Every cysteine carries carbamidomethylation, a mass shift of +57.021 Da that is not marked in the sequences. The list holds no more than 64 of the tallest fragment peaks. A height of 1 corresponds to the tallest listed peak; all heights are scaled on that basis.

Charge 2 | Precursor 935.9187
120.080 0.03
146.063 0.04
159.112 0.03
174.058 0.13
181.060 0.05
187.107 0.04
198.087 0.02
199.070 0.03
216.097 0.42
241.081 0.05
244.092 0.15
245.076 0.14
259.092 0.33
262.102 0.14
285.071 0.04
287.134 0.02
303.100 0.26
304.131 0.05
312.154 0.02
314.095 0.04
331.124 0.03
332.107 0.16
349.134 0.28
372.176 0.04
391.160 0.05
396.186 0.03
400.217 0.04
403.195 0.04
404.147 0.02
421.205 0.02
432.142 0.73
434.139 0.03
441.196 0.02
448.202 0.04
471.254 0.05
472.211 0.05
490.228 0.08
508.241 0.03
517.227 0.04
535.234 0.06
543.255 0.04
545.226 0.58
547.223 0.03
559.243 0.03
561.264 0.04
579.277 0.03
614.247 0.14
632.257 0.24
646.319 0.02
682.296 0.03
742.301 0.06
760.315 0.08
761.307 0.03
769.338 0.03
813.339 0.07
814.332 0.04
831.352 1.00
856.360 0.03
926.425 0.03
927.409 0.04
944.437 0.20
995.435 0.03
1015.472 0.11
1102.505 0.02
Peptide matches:
* (ac)-MEELSQALASSFSVSQD (very strong, 99%)
Mods: acetylation on the N-terminus | Elemental formula: C78H123N19O32S | Calculated mass: 1869.8302 Da | Bond coverage: 15 of 16 | Measured neutral mass: 1869.823 Da
Explained peaks: [(262.10, "y2 +QD"), (349.13, "y3 +S"), (448.20, "y4 +V"), (535.23, "y5 +S"), (682.30, "y6 +F"), (769.34, "y7 +S"), (856.36, "y8 +S"), (927.41, "y9 +A"), (174.06, "b1 +(ac)-M"), (303.10, "b2 +E"), (432.14, "b3 +E"), (545.23, "b4 +L"), (632.26, "b5 +S"), (760.32, "b6 +Q"), (831.35, "b7 +A"), (944.44, "b8 +L"), (1015.47, "b9 +A"), (1102.51, "b10 +S"), (244.09, "y2-H2O"), (245.08, "y2-NH3"), (331.12, "y3-H2O"), (332.11, "y3-NH3"), (517.23, "y5-H2O"), (614.25, "b5-H2O"), (742.30, "b6-H2O"), (813.34, "b7-H2O"), (814.33, "b7-NH3"), (926.43, "b8-H2O"), (146.06, "a1"), (404.15, "a3"), (159.11, "SV-CO internal"), (187.11, "SV internal"), (198.09, "SQ-H2O internal"), (216.10, "SQ internal"), (241.08, "EE-H2O internal"), (259.09, "EE internal"), (287.13, "SQA internal"), (372.18, "EEL internal"), (400.22, "LSQA internal"), (421.21, "SFSV internal"), (120.08, "imm F")]

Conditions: The sample derives from Homo sapiens. MS/MS fragmentation: HCD.